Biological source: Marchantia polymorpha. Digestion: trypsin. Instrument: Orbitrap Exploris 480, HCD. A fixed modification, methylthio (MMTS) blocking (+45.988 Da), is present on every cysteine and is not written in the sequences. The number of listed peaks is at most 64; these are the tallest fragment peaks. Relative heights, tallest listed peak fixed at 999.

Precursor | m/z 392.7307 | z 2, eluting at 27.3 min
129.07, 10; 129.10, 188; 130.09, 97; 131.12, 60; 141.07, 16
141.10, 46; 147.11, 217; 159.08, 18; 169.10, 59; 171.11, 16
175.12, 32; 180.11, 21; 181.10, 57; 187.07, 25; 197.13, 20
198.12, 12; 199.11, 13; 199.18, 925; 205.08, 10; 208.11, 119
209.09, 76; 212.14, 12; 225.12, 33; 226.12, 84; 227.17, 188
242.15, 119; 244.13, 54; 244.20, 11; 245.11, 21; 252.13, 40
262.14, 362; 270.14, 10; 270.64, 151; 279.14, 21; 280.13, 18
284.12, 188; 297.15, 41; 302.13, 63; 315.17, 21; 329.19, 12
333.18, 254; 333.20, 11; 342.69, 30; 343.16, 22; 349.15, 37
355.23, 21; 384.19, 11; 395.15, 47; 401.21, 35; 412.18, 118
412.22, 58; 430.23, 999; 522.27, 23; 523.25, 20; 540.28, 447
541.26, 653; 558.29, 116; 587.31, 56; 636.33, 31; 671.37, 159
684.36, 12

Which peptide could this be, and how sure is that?
LLQPADK, 0.99

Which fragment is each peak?
y1-H2O: 129.10
y1-NH3: 130.09
internal PA-CO: 141.10
y1: 147.11
internal AD-CO: 159.08
internal PA: 169.10
internal AD: 187.07
internal QP-CO: 198.12
a2: 199.18
internal QP: 226.12
b2: 227.17
internal LQ: 242.15
y2-H2O: 244.13
y2-NH3: 245.11
y2: 262.14
y5-H2O²⁺: 270.64
internal PAD: 284.12
internal QPA: 297.15
y3-H2O: 315.17
y3: 333.18
b3: 355.23
internal QPAD: 412.18
y4-H2O: 412.22
y4: 430.23
y5-H2O: 540.28
y5-NH3: 541.26
y5: 558.29
y6: 671.37

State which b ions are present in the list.
b2 and b3.